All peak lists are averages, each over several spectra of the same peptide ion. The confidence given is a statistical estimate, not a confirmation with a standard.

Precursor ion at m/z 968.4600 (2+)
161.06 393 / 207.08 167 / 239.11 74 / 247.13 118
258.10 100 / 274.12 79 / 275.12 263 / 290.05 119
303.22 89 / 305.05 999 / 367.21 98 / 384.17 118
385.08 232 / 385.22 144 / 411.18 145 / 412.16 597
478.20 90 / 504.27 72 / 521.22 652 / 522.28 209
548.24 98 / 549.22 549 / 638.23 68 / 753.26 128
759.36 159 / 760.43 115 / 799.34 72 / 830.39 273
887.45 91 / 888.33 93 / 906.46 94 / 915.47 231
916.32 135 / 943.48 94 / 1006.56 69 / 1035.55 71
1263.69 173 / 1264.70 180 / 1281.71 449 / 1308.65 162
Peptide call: HYH(+79.97)HPLAIHLDHHTK - 0.90
Chemical formula: C85H123N28O23P
Matched intensity: 18%
Backbone bonds with an ion: 4 of 14
Order not shown by the fragments: H1-H4, P5-I8, H9-D11, H13-K15
Fragment matches: {"y3+": 385.22, "y4+": 522.28, "y7+": 887.45, "y11+": 1281.71, "y3-H2O+": 367.21, "y4-H2O+": 504.27, "y11-H2O+": 1263.69, "y11-NH3+": 1264.70}

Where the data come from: The sample comes from Escherichia coli. Fragmented using HCD.